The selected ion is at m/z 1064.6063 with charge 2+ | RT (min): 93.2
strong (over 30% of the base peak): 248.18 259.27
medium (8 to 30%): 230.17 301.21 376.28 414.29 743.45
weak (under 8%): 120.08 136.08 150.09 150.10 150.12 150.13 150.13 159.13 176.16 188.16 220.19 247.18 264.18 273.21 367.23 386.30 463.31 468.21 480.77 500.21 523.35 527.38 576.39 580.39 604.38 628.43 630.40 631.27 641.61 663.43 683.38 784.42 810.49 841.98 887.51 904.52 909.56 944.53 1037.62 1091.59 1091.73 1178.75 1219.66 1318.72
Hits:
#1 (tmt)-AILTDSGGFQVFSLSK(tmt) 0.99
Mods: a TMT 6/10/11-plex tag on the N-terminus and a TMT 6/10/11-plex tag on K16
Molecular formula: C92[13C]8H160N20[15N]2O28
Monoisotopic mass: 2127.1982 Da
Share of listed intensity explained: 39%
Backbone bonds with an ion: 14 of 15
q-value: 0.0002
Protein match: Queuine tRNA-ribosyltransferase (tgt, O32053)
Protein's organism: Bacillus subtilis
Neutral mass: 2127.198 Da
Peak labels:
F immonium	120.08
cleaved tag	230.17
a1	273.21
b1	301.21
y1	376.28
a2	386.30
b2	414.29
y2	463.31
b3	527.38
y3	576.39
b4	628.43
y4	663.43
b5	743.45
y5	810.49
b7	887.51
y6	909.56
b8	944.53
y7	1037.62
b9	1091.59
b10	1219.66
b11	1318.72

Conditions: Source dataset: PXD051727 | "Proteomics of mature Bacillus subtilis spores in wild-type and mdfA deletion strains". The sample was prepared from Bacillus subtilis PY79. Sample details: strain: PY79; material: mature spores; extract: high pH reversed-phase peptide fraction; fraction: 8. The peptides come from proteins digested with trypsin. Spectra from Orbitrap Fusion.